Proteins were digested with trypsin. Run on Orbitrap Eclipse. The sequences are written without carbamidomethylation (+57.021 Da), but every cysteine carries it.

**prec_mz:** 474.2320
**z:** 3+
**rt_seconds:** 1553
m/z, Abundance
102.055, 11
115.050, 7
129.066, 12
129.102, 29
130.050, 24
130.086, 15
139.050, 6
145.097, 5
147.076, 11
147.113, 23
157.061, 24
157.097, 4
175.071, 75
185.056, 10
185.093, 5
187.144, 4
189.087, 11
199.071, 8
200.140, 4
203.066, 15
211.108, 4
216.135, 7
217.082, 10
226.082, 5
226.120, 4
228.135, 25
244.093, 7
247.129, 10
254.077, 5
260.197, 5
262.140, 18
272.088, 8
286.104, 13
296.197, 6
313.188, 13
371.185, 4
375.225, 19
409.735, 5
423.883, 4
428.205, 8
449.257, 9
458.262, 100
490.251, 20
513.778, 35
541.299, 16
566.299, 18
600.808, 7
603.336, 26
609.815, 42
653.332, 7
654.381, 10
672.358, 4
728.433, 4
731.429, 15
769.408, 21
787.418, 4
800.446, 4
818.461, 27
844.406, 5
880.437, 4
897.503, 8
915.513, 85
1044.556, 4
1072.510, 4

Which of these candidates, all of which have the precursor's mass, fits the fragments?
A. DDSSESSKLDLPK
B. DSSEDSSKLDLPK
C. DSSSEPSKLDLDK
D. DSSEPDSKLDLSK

Answer: C (DSSSEPSKLDLDK). Ion types: b and y; matched: 2 for A, 5 for B, 15 for C and 5 for D.

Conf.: almost certain, 99%
Fragment annotation: y1 = 147.11; y2 = 262.14; y3 = 375.23; y4 = 490.25; y5 = 603.34; y6 = 731.43; y7 = 818.46; y7²⁺ = 409.74; y8 = 915.51; y8²⁺ = 458.26; y9 = 1044.56; y10²⁺ = 566.30; y11²⁺ = 609.82; y12²⁺ = 653.33; b2 = 203.07; y1-H2O = 129.10; y1-NH3 = 130.09; y7-H2O = 800.45; y8-H2O = 897.50; y8-H2O²⁺ = 449.26; y9-H2O²⁺ = 513.78; y11-H2O²⁺ = 600.81; b2-H2O = 185.06; b3-H2O = 272.09; a2 = 175.07; internal PS-CO = 157.10; internal PS = 185.09; internal SE-CO = 189.09; internal SE-H2O = 199.07; internal SK = 216.14; internal SE = 217.08; internal PSK = 313.19; internal PSKLD = 541.30; internal PSKLDL = 654.38; E immonium = 102.06